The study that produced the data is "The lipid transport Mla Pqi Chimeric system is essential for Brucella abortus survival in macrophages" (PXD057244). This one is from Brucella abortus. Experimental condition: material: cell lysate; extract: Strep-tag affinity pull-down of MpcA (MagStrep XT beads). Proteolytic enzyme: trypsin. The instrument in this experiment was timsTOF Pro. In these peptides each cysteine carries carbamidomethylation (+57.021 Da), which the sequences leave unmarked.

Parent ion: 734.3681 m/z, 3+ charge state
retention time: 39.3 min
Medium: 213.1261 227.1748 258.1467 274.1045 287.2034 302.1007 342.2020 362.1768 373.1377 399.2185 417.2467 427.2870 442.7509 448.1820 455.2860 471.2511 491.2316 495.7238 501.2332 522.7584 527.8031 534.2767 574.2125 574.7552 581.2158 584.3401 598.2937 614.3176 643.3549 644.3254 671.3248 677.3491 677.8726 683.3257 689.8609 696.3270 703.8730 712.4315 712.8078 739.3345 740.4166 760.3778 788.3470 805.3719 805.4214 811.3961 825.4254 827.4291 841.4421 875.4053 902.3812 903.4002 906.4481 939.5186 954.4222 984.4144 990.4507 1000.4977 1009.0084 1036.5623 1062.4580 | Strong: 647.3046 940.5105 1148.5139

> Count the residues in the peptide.
21 residues.

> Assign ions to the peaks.
mz,ion
417.25,y4
647.30,y6 +DD
760.38,y7 +L
875.41,y8 +D
990.45,y9 +D
495.72,y9^2+
1148.51,y11 +SA
574.76,y11^2+
227.17,b2 +II
614.32,b6
841.44,b8 +LN
940.51,b9 +V
258.15,y2-NH3
1036.56,b10-NH3
274.10,int. ESG
302.10,int. ADD
373.14,int. DDAA

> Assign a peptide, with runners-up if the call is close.
IINESGLNVISADDLDDAAQK, almost certain